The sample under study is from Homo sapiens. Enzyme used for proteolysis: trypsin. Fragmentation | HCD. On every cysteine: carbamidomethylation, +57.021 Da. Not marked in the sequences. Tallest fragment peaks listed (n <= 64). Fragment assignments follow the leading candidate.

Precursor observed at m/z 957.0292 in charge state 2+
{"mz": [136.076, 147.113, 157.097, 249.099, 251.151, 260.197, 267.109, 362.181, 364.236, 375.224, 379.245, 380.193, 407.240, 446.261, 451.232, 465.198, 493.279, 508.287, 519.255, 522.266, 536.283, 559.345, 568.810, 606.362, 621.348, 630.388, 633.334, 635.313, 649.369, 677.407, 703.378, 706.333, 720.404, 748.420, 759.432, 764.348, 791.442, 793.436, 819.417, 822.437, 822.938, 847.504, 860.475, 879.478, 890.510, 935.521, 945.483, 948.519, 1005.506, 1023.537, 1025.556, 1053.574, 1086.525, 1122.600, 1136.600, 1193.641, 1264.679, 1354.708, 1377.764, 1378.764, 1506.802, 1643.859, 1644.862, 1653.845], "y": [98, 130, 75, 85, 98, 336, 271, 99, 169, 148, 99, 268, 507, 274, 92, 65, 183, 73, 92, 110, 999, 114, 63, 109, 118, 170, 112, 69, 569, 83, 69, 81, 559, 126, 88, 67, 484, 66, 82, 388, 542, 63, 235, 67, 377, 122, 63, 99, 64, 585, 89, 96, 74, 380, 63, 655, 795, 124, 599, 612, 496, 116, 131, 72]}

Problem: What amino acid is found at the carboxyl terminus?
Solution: Residue: lysine (K).

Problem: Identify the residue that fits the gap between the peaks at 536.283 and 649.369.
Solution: Delta = 113.086; match: leucine or isoleucine (L/I) (residue mass 113.084).

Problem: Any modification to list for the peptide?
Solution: Yes. Modification list: carbamylation on the N-terminus.

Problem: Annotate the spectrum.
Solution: 147.113 y1 | 260.197 y2 | 375.224 y3 | 446.261 y4 | 559.345 y5 | 630.388 y6 | 759.432 y7 | 860.475 y8 | 1023.537 y9 | 1122.600 y10 | 1193.641 y11 | 1264.679 y12 | 1377.764 y13 | 1506.802 y14 | 1643.859 y15 | 822.437 y15(2+) | 157.097 b1 | 407.240 b3 | 536.283 b4 | 649.369 b5 | 720.404 b6 | 791.442 b7 | 890.510 b8 | 1053.574 b9 | 1354.708 b12 | 1653.845 b15 | 568.810 b10-H2O(2+) | 633.334 b11-H2O(2+) | 379.245 a3 | 508.287 a4 | 948.519 precursor-NH3(2+) | 249.099 internal HE-H2O | 251.151 internal IH | 267.109 internal HE | 362.181 internal IHE-H2O | 380.193 internal IHE | 451.232 internal HELA | 465.198 internal YTEA | 493.279 internal IHEL | 136.076 immonium Y | 822.938 y15(2+) iso1 | 1378.764 y13 iso1 | 1644.862 y15 iso1

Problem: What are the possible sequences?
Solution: (carb)-LIHELAAVYTEAIADIK (fairly confident)

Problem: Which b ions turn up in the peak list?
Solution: b1, b3, b4, b5, b6, b7, b8, b9, b12 and b15.

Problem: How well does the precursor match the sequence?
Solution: The error is +6.9 ppm, given a calculated m/z of 957.0226.

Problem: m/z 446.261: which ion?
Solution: Peak at m/z 446.261, assigned y4: the last 4 residues (ADIK), charge 1+.